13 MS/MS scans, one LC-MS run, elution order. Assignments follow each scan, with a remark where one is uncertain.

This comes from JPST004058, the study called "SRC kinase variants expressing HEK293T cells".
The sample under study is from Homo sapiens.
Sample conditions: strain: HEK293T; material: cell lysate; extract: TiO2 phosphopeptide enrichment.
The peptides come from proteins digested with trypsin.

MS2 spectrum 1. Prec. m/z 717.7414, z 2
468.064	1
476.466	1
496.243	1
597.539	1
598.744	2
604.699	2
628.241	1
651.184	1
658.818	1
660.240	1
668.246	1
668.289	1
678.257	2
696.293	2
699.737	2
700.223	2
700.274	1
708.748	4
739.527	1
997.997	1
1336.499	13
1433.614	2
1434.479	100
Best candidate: GRS(ph)Y(ph)DSSMESR
Conf.: 0.40
Other contenders: another sequence or form [0.60]
Ions assigned: y6 696.293; parent-H2O²⁺ 708.748; parent 1434.479

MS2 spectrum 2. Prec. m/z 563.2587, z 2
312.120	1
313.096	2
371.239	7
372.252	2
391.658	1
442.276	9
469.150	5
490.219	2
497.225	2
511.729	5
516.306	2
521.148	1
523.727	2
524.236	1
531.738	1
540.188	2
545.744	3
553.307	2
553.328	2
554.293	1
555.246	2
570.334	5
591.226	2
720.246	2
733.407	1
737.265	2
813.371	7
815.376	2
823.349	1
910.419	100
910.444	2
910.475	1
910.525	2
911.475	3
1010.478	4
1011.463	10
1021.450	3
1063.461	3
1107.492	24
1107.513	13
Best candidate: NTPY(ph)QAPVR
Conf.: 0.99
Modified residues: phosphorylation on Y4; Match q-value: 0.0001; Protein match: Nuclear pore complex protein Nup153 (NUP153, P49790); Taxon: Homo sapiens; Order not fixed by the main ion series: P7-R9
Ions assigned: y3 371.239; y4 442.276; PY(ph)Q internal 469.150; y8-H2O²⁺ 497.225; y5-NH3 553.307; y5 570.334; b6-H2O 737.265; y6 813.371; y7 910.419; y8 1011.463

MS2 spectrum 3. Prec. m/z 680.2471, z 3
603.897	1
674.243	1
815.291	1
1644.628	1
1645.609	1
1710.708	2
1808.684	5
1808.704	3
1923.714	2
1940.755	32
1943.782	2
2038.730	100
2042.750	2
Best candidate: DDYPSRGY(ph)SDRDGY(ph)GR
Conf.: 0.20
Other contenders: DDYPS(ph)RGY(ph)SDRDGYGR [0.05]; DDYPS(ph)RGYSDRDGY(ph)GR [0.05]; DDYPSRGYS(ph)DRDGY(ph)GR [0.05]; another sequence or form [0.65]
Localization is not certain.
Ions assigned for the leading candidate: parent-H2O³⁺ 674.243; y13 1645.609; y14 1808.684; y15 1923.714; parent 2038.730

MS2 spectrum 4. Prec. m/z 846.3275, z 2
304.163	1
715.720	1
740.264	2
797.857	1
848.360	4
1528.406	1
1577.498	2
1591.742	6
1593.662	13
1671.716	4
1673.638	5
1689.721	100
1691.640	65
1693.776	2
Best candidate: THS(ph)DASDDEAFTTSK
Conf.: 0.10
Other contenders: THSDASDDEAFTTS(ph)K [0.10]; T(ph)HSDASDDEAFTTSK [0.10]; THSDAS(ph)DDEAFTTSK [0.10]; another sequence or form [0.60]
Localization is not certain.
Ions assigned for the leading candidate: parent 1691.640

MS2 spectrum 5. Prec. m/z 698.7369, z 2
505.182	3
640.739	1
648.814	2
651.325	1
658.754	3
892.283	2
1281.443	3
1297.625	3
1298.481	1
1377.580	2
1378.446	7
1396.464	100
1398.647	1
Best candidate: DRDY(ph)FDY(ph)SR
Conf.: 0.80
Other contenders: DRDY(ph)FDYS(ph)R [0.05]
Localization is not certain.
Protein match: Pre-mRNA-splicing factor CWC22 homolog (CWC22, Q9HCG8); Taxon: Homo sapiens
Ions assigned for the leading candidate: y3 505.182; b6 892.283; y8 1281.443; parent 1396.464

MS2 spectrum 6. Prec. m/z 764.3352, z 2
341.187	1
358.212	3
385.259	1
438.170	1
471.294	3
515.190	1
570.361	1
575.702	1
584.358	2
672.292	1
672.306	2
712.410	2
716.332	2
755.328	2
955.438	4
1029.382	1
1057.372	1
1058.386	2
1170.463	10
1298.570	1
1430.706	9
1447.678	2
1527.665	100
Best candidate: GGAHDY(ph)YNVLPNK
Conf.: 0.65
Other contenders: GGAHDYY(ph)NVLPNK [0.25]
Localization is not certain.
Protein match: Xaa-Arg dipeptidase (PM20D2, Q8IYS1); Taxon: Homo sapiens
Ions assigned for the leading candidate: y3-NH3 341.187; y3 358.212; b5 438.170; y4 471.294; y5 570.361; parent-H2O²⁺ 755.328; a9 1029.382; b9 1057.372; b10 1170.463; parent 1527.665

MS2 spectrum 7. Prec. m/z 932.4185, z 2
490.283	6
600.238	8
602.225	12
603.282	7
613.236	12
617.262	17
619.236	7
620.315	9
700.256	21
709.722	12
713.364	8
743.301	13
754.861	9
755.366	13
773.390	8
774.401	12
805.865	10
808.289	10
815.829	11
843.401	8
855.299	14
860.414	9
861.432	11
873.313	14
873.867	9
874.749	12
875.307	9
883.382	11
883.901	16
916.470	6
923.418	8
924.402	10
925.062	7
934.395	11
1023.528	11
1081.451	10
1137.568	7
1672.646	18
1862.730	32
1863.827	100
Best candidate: YLNEQLY(ph)SGPSSAAQR
Conf.: 0.45
Other contenders: YLNEQLYS(ph)GPSSAAQR [0.10]; another sequence or form [0.45]
Localization is not certain.
Ions assigned for the leading candidate: y8-H2O 755.366; y8 773.390; y9-NH3 843.401; y9 860.414; parent-H2O²⁺ 923.418; parent 1863.827

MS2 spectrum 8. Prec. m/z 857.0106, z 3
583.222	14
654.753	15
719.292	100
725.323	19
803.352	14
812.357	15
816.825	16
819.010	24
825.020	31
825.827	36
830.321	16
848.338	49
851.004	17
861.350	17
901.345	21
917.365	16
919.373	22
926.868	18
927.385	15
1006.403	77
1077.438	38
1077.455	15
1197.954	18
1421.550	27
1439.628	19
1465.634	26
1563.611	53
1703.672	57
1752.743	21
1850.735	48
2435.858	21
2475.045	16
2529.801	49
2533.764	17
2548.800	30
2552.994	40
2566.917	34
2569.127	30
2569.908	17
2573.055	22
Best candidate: TATC(cam)HSSSS(ph)PPIDAASAEPY(ph)GFR
Conf.: 0.30
Other contenders: T(ph)ATC(cam)HSSSSPPIDAASAEPY(ph)GFR [0.20]; TATC(cam)HSSS(ph)SPPIDAASAEPY(ph)GFR [0.10]; TATC(cam)HS(ph)SSSPPIDAASAEPY(ph)GFR [0.10]; another sequence or form [0.30]
Localization is not certain.
Ions assigned for the leading candidate: y5 719.292; b17-H3PO4²⁺ 812.357; b16-H2O²⁺ 816.825; b16²⁺ 825.827; y6-H2O 830.321; y6 848.338; parent-H2O³⁺ 851.004; b17²⁺ 861.350; b9-H3PO4 901.345; y7 919.373; y8 1006.403; y9 1077.438; b22²⁺ 1197.954; b13 1421.550; b15-H3PO4 1465.634; b15 1563.611; b17-H2O 1703.672; b18-H3PO4 1752.743; b18 1850.735

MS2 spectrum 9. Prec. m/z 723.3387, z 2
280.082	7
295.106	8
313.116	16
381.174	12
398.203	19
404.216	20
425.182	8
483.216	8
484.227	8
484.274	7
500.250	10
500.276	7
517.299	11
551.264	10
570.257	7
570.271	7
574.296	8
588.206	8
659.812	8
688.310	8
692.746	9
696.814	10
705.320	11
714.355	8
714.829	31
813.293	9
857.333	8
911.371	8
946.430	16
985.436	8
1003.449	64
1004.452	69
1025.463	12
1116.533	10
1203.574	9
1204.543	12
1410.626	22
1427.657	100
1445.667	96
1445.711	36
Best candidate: QNSIGSY(ph)VLQEK
Conf.: 0.99
Modified residues: phosphorylation on Y7; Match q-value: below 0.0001; Protein match: ZZ-type zinc finger-containing protein 3 (ZZZ3, Q8IYH5); Taxon: Homo sapiens; Order not fixed by the main ion series: Q1-N2, S6-V8, Q10-K12
Ions assigned: b3-NH3 313.116; y3 404.216; b5-NH3 483.216; b5 500.250; y4-NH3 500.276; y4 517.299; b6-NH3 570.257; parent-NH3²⁺ 714.829; b7-NH3 813.293; b8-H2O 911.371; y7 946.430; y8-H2O 985.436; y8 1003.449; y8 isotope 1004.452; y9 1116.533; y10 1203.574; parent 1445.667

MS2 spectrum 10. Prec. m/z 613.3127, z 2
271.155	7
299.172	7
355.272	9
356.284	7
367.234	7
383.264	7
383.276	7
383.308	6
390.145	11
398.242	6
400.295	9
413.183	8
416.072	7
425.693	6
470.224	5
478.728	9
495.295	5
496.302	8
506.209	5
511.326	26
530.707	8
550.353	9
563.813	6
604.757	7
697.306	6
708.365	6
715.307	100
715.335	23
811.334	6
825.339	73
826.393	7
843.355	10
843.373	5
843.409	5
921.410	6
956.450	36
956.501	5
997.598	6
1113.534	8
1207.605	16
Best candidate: LGVLQPEVY(ph)K
Conf.: 0.90
Modified residues: phosphorylation on Y9; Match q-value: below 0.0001; Protein match: Breast cancer type 1 susceptibility protein (BRCA1, P38398); Taxon: Homo sapiens; Order not fixed by the main ion series: L1-V3, P6-V8, Y9-K10
Ions assigned: a4 355.272; b4 383.264; y2 390.145; GVLQ internal 398.242; y6-H2O²⁺ 413.183; y7-NH3²⁺ 470.224; y7²⁺ 478.728; b5 511.326; y5-H2O 697.306; y5 715.307; y6-H2O 825.339; y6 843.373; y7 956.450

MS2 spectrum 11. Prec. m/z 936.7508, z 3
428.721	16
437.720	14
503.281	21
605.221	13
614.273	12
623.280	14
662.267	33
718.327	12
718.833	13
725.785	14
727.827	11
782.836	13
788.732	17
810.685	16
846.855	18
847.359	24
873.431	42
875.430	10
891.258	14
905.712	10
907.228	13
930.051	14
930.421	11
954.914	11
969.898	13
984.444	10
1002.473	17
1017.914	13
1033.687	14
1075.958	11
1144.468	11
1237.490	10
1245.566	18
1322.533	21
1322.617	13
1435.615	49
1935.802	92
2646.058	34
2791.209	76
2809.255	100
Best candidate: SYIDRDSEY(ph)LLQENEPDGTLDQK
Conf.: 0.65
Other contenders: SY(ph)IDRDSEYLLQENEPDGTLDQK [0.20]; another sequence or form [0.15]
Localization is not certain.
Protein match: ATP-dependent DNA/RNA helicase DHX36 (DHX36, Q9H2U1); Taxon: Homo sapiens
Ions assigned for the leading candidate: y4 503.281; b9²⁺ 605.221; y11-H2O²⁺ 614.273; y11²⁺ 623.280; b13²⁺ 846.855; b13²⁺ isotope 847.359; y8 873.431; y9 1002.473; b19-H2O²⁺ 1144.468; y11 1245.566; b10 1322.533; b11 1435.615; b15 1935.802

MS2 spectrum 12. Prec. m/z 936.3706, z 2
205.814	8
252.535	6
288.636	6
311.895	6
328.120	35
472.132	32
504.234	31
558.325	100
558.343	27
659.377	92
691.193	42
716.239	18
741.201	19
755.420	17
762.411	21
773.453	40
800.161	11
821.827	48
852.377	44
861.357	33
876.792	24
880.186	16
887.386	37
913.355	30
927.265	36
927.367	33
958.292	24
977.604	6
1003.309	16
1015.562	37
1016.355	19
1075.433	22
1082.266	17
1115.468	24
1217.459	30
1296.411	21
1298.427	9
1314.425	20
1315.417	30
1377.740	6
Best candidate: DDS(ph)DDDGGGWITPSNIK
Conf.: 0.90
Modified residues: phosphorylation on S3; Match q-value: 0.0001; Protein match: RNA-binding protein NOB1 (NOB1, Q9ULX3); Taxon: Homo sapiens; Order not fixed by the main ion series: D1-G7, G9-I11, P13-K17
Ions assigned: y5 558.325; y6 659.377; y7-NH3 755.420; b7 800.161; parent-H3PO4²⁺ 887.386; parent-H2O²⁺ 927.367; y9 1015.562; b10-H2O 1082.266; b12-H2O 1296.411; b12 1314.425

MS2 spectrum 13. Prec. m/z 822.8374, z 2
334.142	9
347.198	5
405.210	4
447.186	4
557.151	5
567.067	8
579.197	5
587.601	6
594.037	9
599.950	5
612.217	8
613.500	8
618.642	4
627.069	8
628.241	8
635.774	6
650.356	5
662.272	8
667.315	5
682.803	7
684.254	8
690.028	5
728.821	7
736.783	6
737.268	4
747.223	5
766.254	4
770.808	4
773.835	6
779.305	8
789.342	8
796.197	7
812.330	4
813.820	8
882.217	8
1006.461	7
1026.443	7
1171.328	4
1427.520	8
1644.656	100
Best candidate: S(ph)PASDTY(ph)IVFGEAK
Conf.: 0.60
Other contenders: SPAS(ph)DTY(ph)IVFGEAK [0.15]; SPASDT(ph)Y(ph)IVFGEAK [0.05]; another sequence or form [0.20]
Localization is not certain.
Protein match: Nascent polypeptide-associated complex subunit alpha (NACA, Q13765); Taxon: Homo sapiens
Ions assigned for the leading candidate: y3 347.198; y6 650.356; parent-H3PO4²⁺ 773.835; parent-H2O²⁺ 813.820; b7 882.217; y8 1006.461; b12 1427.520; parent 1644.656